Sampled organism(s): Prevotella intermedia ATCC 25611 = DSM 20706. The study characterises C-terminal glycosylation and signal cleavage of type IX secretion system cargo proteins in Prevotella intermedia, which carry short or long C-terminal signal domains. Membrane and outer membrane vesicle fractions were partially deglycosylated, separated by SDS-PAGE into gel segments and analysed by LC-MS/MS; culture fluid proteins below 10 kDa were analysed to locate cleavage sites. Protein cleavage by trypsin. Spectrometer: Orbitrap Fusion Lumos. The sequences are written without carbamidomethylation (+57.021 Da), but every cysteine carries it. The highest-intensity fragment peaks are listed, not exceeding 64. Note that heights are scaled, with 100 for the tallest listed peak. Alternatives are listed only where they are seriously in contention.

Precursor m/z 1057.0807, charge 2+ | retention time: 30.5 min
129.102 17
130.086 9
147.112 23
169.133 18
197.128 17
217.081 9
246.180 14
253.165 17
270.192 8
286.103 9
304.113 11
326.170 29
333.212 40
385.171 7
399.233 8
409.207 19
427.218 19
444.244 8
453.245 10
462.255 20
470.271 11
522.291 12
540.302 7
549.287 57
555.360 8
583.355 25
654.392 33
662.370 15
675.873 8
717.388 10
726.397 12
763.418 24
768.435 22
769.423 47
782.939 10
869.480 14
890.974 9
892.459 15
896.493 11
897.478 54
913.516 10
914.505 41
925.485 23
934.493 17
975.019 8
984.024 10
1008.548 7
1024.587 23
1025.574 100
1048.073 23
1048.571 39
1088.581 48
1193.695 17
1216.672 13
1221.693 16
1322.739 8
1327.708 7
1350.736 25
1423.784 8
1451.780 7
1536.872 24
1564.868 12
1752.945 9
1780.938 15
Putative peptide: LREALAN[Deamidated]QKPVETISESVK (80%) / LREALANQ[Deamidated]KPVETISESVK (15%)
Same sequence; the site is what is uncertain.
Precursor neutral mass: 2112.147 Da
Marked peaks for the first candidate:
129.102  y1-H2O+
130.086  y1-NH3+
147.112  y1+
169.133  PV-CO internal
197.128  PV internal
217.081  SE internal
246.180  y2+
253.165  b2-NH3+
270.192  b2+
286.103  SES-H2O internal
304.113  SES internal
326.170  PVE internal
333.212  y3+
399.233  b3+
427.218  PVET internal
444.244  y4-H2O+
453.245  b4-NH3+
462.255  y4+
470.271  b4+
540.302  PVETI internal
549.287  y5+
555.360  a5+
583.355  b5+
654.392  b6+
662.370  y6+
675.873  b12++
717.388  b13-H2O++
726.397  b13++
763.418  y7+
769.423  b7+
782.939  b14++
869.480  a8+
890.974  b16++
892.459  y8+
897.478  b8+
925.485  b17-H2O++
934.493  b17++
975.019  b18-H2O++
984.024  b18++
1008.548  b9-NH3+
1025.574  b9+
1048.073  p-H2O++
1048.571  p-NH3++
1088.581  y10+
1193.695  a11+
1216.672  y11+
1221.693  b11+
1322.739  a12+
1327.708  y12-NH3+
1350.736  b12+
1423.784  a13+
1451.780  b13+
1536.872  a14+
1564.868  b14+
1752.945  a16+
1780.938  b16+